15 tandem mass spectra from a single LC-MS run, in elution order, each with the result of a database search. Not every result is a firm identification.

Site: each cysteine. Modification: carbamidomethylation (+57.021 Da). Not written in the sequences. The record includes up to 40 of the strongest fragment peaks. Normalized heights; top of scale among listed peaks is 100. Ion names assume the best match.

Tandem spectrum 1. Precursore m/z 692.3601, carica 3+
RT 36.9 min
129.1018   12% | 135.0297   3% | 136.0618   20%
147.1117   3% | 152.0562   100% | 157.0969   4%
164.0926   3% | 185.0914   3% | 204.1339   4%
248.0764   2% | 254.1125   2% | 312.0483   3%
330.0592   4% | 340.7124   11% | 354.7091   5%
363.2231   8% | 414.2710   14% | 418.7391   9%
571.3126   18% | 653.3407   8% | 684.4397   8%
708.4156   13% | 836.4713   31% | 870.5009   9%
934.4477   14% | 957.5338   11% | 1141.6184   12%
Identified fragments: 147.11 -> y1, 204.13 -> y2, 414.27 -> y4, 684.44 -> y7, 870.50 -> y9, 957.53 -> y10, 1141.62 -> y12, 571.31 -> y12++, 934.45 -> b8, 129.10 -> y1-H2O, 708.42 -> b7-H3PO4, 354.71 -> b7-H3PO4++, 836.47 -> b8-H3PO4, 418.74 -> b8-H3PO4++, 157.10 -> internal PS-CO, 185.09 -> internal PS
Call: GAQRLS(+79.97)LQPSSGEAAKPLGK
Confidence: 90%
Backbone bonds with an ion: 7 of 19 | Taxon: Homo sapiens

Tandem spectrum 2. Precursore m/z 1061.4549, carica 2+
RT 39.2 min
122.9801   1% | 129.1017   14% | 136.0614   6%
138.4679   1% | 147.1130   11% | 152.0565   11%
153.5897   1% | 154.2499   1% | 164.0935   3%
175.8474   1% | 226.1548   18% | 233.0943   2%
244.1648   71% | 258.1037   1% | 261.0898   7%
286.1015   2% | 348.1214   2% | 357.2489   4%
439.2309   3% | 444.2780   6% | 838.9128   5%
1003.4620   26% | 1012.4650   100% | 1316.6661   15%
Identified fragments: 147.11 -> y1, 244.16 -> y2, 357.25 -> y3, 444.28 -> y4, 1316.67 -> y12, 261.09 -> b2, 348.12 -> b3, 129.10 -> y1-H2O, 226.15 -> y2-H2O, 838.91 -> y16-H3PO4++, 233.09 -> a2, 1012.47 -> precursor-H3PO4++
Call: MESSFGS(+79.97)PSKQESSESLPK
Confidence: 60%
Alternative assignments: MESS(+79.97)FGSPSKQESSESLPK, probability 30%
Taxon: Homo sapiens

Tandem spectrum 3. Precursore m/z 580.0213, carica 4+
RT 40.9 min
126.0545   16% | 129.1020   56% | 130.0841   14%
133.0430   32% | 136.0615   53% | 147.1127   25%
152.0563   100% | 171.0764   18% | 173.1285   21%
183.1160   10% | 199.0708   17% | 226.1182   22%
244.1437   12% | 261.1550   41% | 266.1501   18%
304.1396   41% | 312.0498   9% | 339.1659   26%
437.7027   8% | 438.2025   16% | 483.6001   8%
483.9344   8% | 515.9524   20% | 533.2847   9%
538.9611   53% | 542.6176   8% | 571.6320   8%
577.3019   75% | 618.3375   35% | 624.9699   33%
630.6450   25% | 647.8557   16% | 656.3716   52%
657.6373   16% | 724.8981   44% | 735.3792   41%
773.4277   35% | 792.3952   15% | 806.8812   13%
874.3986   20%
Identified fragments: 147.11 -> y1, 261.16 -> y2, 656.37 -> y11++, 724.90 -> y12++, 483.60 -> y12+++, 773.43 -> y13++, 515.95 -> y13+++, 129.10 -> y1-H2O, 130.08 -> y1-NH3, 647.86 -> y11-NH3++, 199.07 -> b2-H3PO4, 133.04 -> immonium C(cam), 483.93 -> y12+++ 13C
Call: ES(+79.97)LCDSPHQNLSRPLLENK
Confidence: 55%
Alternative assignments: ESLCDS(+79.97)PHQNLSRPLLENK, probability 30%
Taxon: Homo sapiens

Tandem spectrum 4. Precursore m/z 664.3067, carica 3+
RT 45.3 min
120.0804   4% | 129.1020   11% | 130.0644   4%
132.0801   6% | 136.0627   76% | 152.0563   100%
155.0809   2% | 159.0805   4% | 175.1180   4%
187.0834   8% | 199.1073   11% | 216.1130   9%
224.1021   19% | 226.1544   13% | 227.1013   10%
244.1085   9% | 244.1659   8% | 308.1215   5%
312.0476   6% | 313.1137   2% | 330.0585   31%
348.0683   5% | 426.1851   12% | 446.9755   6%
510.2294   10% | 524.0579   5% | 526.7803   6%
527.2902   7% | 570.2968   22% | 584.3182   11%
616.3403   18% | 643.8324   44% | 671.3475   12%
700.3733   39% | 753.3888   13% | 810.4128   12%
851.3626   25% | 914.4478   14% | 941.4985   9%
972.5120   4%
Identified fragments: 244.17 -> y2, 851.36 -> y7, 426.19 -> y7++, 244.11 -> b2, 914.45 -> b9, 129.10 -> y1-H2O, 226.15 -> y2-H2O, 753.39 -> y7-H3PO4, 216.11 -> a2, 120.08 -> immonium F
Call: GWSGPKPGFPEPTNNT(+79.97)PK
Confidence: 50%
Alternative assignments: GWSGPKPGFPEPT(+79.97)NNTPK, probability 10%; something unlisted, probability 40%

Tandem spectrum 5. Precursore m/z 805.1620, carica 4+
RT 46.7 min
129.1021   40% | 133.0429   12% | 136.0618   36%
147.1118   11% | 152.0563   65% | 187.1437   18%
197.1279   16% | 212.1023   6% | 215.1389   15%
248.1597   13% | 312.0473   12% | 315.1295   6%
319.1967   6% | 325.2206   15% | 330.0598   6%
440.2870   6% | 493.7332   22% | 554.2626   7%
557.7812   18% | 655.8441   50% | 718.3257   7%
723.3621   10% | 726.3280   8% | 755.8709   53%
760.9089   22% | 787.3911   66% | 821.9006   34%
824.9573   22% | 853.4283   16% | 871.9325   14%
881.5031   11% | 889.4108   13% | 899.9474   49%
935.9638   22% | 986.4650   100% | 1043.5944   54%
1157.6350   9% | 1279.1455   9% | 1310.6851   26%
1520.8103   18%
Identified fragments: 889.41 -> y7, 986.47 -> y8, 493.73 -> y8++, 557.78 -> y9++, 1310.69 -> y11, 655.84 -> y11++, 1520.81 -> y13, 760.91 -> y13++, 824.96 -> y14++, 881.50 -> y15++, 1043.59 -> y18++, 853.43 -> y21+++, 215.14 -> b2, 197.13 -> b2-H2O, 187.14 -> a2, 212.10 -> internal NP, 325.22 -> internal PVK
Call: ITSSSAIY(+79.97)DNPNLIKPIPVKPSENQQQR
Confidence: 25%
Alternative assignments: ITSSS(+79.97)AIYDNPNLIKPIPVKPSENQQQR, probability 25%; ITSS(+79.97)SAIYDNPNLIKPIPVKPSENQQQR, probability 20%; ITS(+79.97)SSAIYDNPNLIKPIPVKPSENQQQR, probability 15%
Taxon: Homo sapiens

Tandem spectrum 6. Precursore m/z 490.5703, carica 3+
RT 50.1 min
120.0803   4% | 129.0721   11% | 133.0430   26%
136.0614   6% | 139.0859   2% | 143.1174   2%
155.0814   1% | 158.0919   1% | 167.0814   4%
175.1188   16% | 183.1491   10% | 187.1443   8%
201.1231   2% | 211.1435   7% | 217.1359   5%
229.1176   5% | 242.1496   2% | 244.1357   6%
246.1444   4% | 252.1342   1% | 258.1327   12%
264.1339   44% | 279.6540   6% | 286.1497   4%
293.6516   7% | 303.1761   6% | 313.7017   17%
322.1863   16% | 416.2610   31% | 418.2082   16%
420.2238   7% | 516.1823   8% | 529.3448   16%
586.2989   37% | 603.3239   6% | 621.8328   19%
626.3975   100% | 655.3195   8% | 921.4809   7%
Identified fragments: 175.12 -> y1, 303.18 -> y2, 416.26 -> y3, 529.34 -> y4, 626.40 -> y5, 313.70 -> y5++, 603.32 -> y11++, 516.18 -> b5, 158.09 -> y1-NH3, 286.15 -> y2-NH3, 167.08 -> b2-H3PO4, 264.13 -> b3-H3PO4, 418.21 -> b5-H3PO4, 586.30 -> b7-H3PO4, 155.08 -> internal PG, 183.15 -> internal PL-CO, 211.14 -> internal PL, 242.15 -> internal LQ, 252.13 -> internal PPG, 420.22 -> internal PPGPA, 133.04 -> immonium C(cam)
Call: S(+79.97)PPPGPACPLLQR
Confidence: 99%
Backbone bonds with an ion: 7 of 12 | Taxon: Homo sapiens

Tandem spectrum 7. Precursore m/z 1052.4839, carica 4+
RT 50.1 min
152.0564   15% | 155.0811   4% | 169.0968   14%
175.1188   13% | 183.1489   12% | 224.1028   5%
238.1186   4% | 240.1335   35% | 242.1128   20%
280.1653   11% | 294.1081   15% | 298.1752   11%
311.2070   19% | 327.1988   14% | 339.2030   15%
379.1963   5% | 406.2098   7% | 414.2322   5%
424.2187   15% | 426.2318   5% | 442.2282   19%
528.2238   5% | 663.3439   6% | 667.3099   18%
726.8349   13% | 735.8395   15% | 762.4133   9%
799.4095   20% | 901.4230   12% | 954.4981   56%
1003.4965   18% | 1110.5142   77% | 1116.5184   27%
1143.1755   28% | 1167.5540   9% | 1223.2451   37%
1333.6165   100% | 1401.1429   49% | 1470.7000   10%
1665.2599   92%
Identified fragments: 175.12 -> y1, 1333.62 -> y12, 667.31 -> y12++, 735.84 -> y13++, 901.42 -> y16++, 1143.18 -> y31+++, 242.11 -> b3, 442.23 -> b5, 726.83 -> y13-H2O++, 1665.26 -> y31-H3PO4++, 224.10 -> b3-H2O, 424.22 -> b5-H2O, 663.34 -> b8-H2O, 762.41 -> b9-H2O, 414.23 -> a5, 155.08 -> internal GP, 169.10 -> internal PA, 240.13 -> internal PAA, 280.17 -> internal PLS-H2O, 298.18 -> internal PLS, 339.20 -> internal PAAV, 528.22 -> internal PGNQM
Call: SGPLSPAAVPGNQMPPRPPS(+79.97)GQSDSIMHPSMNQSSIAQDR
Confidence: 30%
Alternative assignments: SGPLSPAAVPGNQMPPRPPSGQS(+79.97)DSIMHPSMNQSSIAQDR, probability 20%; SGPLSPAAVPGNQMPPRPPSGQSDS(+79.97)IMHPSMNQSSIAQDR, probability 5%; something unlisted, probability 45%

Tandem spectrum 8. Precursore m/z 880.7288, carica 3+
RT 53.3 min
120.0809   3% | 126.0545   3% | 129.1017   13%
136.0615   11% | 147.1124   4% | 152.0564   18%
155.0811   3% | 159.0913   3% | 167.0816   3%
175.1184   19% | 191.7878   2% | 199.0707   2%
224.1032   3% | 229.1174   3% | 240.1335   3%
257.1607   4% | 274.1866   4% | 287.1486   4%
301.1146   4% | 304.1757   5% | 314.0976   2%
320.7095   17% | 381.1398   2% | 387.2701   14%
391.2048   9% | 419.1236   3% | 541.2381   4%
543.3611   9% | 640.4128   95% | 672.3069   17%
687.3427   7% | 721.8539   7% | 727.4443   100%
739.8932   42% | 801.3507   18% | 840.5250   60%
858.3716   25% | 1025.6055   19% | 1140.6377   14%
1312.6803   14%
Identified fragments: 175.12 -> y1, 274.19 -> y2, 387.27 -> y3, 543.36 -> y5, 640.41 -> y6, 320.71 -> y6++, 727.44 -> y7, 840.53 -> y8, 1025.61 -> y10, 1140.64 -> y11, 1312.68 -> y13, 304.18 -> b2, 391.20 -> b3, 257.16 -> y2-NH3, 287.15 -> b2-NH3, 672.31 -> b6-H3PO4, 801.35 -> b7-H3PO4, 858.37 -> b8-H3PO4, 155.08 -> internal GP, 301.11 -> internal DGQ, 419.12 -> internal MGDD, 120.08 -> immonium F
Call: FRSPS(+79.97)DEGPGSMGDDGQLSPGVLVR
Confidence: 65%
Alternative assignments: FRS(+79.97)PSDEGPGSMGDDGQLSPGVLVR, probability 30%
Taxon: Homo sapiens

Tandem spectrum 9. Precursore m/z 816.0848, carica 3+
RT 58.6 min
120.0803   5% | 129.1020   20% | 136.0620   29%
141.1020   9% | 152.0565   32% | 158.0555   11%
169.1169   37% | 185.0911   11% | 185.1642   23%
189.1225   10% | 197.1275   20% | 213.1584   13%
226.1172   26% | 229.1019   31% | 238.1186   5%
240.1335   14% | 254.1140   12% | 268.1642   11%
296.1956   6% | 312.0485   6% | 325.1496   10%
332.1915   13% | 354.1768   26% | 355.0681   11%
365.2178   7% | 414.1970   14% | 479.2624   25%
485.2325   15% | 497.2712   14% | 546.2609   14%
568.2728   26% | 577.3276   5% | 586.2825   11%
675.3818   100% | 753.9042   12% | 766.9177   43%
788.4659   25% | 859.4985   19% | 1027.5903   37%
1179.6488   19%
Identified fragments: 332.19 -> y3, 479.26 -> y4, 240.13 -> y4++, 675.38 -> y6, 788.47 -> y7, 859.50 -> y8, 1027.59 -> y10, 213.16 -> b2, 129.10 -> y1-H2O, 185.16 -> a2, 354.18 -> internal PQQ, 414.20 -> internal PSSAA, 485.23 -> internal PSSAAA, 120.08 -> immonium F
Call: VLPSSAAATPQQTS(+79.97)PAALPVFNAK
Confidence: 60%
Alternative assignments: VLPSSAAAT(+79.97)PQQTSPAALPVFNAK, probability 10%; VLPSSAAATPQQT(+79.97)SPAALPVFNAK, probability 10%; something unlisted, probability 20%

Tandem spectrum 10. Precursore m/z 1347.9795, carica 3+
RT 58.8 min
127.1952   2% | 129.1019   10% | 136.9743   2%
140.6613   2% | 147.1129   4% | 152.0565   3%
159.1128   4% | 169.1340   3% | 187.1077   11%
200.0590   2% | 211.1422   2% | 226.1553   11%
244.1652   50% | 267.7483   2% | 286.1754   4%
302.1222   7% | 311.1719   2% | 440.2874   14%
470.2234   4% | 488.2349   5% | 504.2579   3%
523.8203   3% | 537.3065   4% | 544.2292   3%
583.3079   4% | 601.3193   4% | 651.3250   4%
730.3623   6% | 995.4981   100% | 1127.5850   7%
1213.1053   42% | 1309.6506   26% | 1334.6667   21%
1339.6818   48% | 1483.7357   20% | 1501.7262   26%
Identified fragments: 147.11 -> y1, 244.17 -> y2, 440.29 -> y4, 1127.59 -> y10, 1339.68 -> y12, 995.50 -> y18++, 187.11 -> b2, 286.18 -> b3, 488.23 -> b5, 601.32 -> b6, 730.36 -> b7, 1501.73 -> b15, 129.10 -> y1-H2O, 226.16 -> y2-H2O, 537.31 -> y5-NH3, 470.22 -> b5-H2O, 583.31 -> b6-H2O, 1483.74 -> b15-H2O, 159.11 -> a2, 211.14 -> internal PL, 311.17 -> internal NPV, 504.26 -> internal PPATH, 651.33 -> internal PPATHF
Call: SVVSDLEADDVKGSVPLSSS(+79.97)PPATHFPDETEITNPVPK
Confidence: 60%
Alternative assignments: SVVSDLEADDVKGSVPLS(+79.97)SSPPATHFPDETEITNPVPK, probability 15%; SVVSDLEADDVKGSVPLSS(+79.97)SPPATHFPDETEITNPVPK, probability 10%; something unlisted, probability 15%
Taxon: Homo sapiens

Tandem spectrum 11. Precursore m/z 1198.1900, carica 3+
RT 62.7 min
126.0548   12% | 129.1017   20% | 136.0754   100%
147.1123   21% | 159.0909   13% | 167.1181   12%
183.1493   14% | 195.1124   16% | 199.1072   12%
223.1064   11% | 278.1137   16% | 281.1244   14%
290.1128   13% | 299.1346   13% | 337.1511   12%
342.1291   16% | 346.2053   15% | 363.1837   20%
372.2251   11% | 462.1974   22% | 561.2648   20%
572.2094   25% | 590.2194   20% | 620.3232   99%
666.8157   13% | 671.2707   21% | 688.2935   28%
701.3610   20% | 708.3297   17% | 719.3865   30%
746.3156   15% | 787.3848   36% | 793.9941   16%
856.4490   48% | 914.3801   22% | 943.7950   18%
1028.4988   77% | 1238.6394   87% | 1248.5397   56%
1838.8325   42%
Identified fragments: 147.11 -> y1, 363.18 -> y3, 620.32 -> y6, 719.39 -> y7, 856.45 -> y8, 1028.50 -> y10, 1238.64 -> y12, 129.10 -> y1-H2O, 1838.83 -> y18-H3PO4, 290.11 -> b3-H2O, 590.22 -> b6-NH3, 746.32 -> b8-NH3, 278.11 -> internal YN, 281.12 -> internal PSN-H2O, 299.13 -> internal PSN, 462.20 -> internal PSNY, 561.26 -> internal PSNYV, 136.08 -> immonium Y, 159.09 -> immonium W
Call: GSYNGQVGWFPSNYVTEEGDS(+79.97)PLGDHVGSLSEK
Confidence: 85%
Alternative assignments: something unlisted, probability 15%
Backbone bonds with an ion: 7 of 32 | Taxon: Homo sapiens

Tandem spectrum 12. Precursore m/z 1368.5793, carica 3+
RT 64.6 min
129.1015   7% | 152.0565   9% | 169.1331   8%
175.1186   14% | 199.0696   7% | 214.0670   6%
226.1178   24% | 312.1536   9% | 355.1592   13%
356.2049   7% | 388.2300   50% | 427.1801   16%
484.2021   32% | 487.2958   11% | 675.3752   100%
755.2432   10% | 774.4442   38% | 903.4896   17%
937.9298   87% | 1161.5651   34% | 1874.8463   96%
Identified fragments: 175.12 -> y1, 388.23 -> y3, 487.30 -> y4, 675.38 -> y6, 774.44 -> y7, 903.49 -> y8, 1161.57 -> y10, 1874.85 -> y16, 937.93 -> y16++, 226.12 -> internal PQ, 312.15 -> internal PVD, 355.16 -> internal PQE, 427.18 -> internal PVDD, 484.20 -> internal PQEE
Call: ENDSSEEVDVFQGSS(+79.97)PVDDIPQEETEEEEVSTVNVR
Confidence: 30%
Alternative assignments: ENDS(+79.97)SEEVDVFQGSSPVDDIPQEETEEEEVSTVNVR, probability 10%; ENDSS(+79.97)EEVDVFQGSSPVDDIPQEETEEEEVSTVNVR, probability 10%; ENDSSEEVDVFQGS(+79.97)SPVDDIPQEETEEEEVSTVNVR, probability 5%; something unlisted, probability 45%

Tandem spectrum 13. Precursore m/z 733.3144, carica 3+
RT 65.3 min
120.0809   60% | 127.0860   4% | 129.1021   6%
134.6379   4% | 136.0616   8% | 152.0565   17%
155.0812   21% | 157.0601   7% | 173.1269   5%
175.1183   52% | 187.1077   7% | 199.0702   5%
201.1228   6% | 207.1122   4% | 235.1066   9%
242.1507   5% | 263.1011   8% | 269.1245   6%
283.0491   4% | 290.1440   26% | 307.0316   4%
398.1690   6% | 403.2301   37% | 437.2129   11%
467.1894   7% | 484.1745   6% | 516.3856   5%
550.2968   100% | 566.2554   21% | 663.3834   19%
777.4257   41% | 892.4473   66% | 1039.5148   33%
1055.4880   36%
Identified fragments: 175.12 -> y1, 290.14 -> y2, 403.23 -> y3, 550.30 -> y4, 663.38 -> y5, 777.43 -> y6, 892.45 -> y7, 1039.51 -> y8, 187.11 -> b2, 207.11 -> internal SF-CO, 235.11 -> internal SF, 263.10 -> internal FD, 120.08 -> immonium F
Call: VSSQAEDTS(+79.97)SSFDNLFIDR
Confidence: 25%
Alternative assignments: VSS(+79.97)QAEDTSSSFDNLFIDR, probability 20%; VSSQAEDTSS(+79.97)SFDNLFIDR, probability 20%; VSSQAEDTSSS(+79.97)FDNLFIDR, probability 15%; something unlisted, probability 20%
Taxon: Homo sapiens

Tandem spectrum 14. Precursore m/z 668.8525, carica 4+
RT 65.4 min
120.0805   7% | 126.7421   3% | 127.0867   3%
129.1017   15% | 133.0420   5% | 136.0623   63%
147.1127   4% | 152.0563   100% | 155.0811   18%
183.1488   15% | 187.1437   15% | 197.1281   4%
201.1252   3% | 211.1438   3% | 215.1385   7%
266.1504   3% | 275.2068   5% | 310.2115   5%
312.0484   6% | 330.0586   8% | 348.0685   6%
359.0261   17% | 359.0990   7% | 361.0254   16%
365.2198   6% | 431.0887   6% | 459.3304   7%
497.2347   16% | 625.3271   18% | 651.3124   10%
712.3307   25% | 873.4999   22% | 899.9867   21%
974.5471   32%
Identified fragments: 147.11 -> y1, 275.21 -> y2, 459.33 -> y4, 873.50 -> y8, 974.55 -> y9, 899.99 -> y17++, 215.14 -> b2, 129.10 -> y1-H2O, 197.13 -> b2-H2O, 310.21 -> b3-H2O, 187.14 -> a2, 365.22 -> internal PGPI, 133.04 -> immonium C(cam)
Call: LTLVCESAPGPITMDLTGDLEALKK
Confidence: 90%
Backbone bonds with an ion: 7 of 24 | Taxon: Homo sapiens

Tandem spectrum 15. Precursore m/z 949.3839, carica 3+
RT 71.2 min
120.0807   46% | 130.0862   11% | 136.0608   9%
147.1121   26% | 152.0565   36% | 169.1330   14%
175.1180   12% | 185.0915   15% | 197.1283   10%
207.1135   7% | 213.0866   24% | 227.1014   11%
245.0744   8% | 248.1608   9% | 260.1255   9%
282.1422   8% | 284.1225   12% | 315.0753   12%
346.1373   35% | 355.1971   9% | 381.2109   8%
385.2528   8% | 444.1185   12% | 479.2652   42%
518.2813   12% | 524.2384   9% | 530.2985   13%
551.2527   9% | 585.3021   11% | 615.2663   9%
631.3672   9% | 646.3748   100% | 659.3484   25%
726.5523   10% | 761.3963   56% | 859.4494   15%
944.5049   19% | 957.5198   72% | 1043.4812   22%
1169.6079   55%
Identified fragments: 147.11 -> y1, 248.16 -> y2, 646.37 -> y6, 761.40 -> y7, 381.21 -> y7++, 957.52 -> y9, 479.27 -> y9++, 1169.61 -> y11, 585.30 -> y11++, 130.09 -> y1-NH3, 169.13 -> internal PV-CO, 185.09 -> internal PD-CO, 197.13 -> internal PV, 213.09 -> internal PD, 245.07 -> internal DE, 315.08 -> internal S(+79.97)F, 444.12 -> internal ES(+79.97)F, 120.08 -> immonium F
Call: QFDEES(+79.97)LES(+79.97)FSSMPDPVDPTTVTK
Confidence: 25%
Alternative assignments: QFDEES(+79.97)LESFS(+79.97)SMPDPVDPTTVTK, probability 25%; QFDEES(+79.97)LESFSS(+79.97)MPDPVDPTTVTK, probability 15%; QFDEESLES(+79.97)FS(+79.97)SMPDPVDPTTVTK, probability 10%; something unlisted, probability 25%

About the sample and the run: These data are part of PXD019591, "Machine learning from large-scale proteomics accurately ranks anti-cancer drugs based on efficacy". The biological source of the sample is Homo sapiens. Sample details: material: cancer cell line. Digestion was done with trypsin. Analysis was carried out on Q Exactive Plus.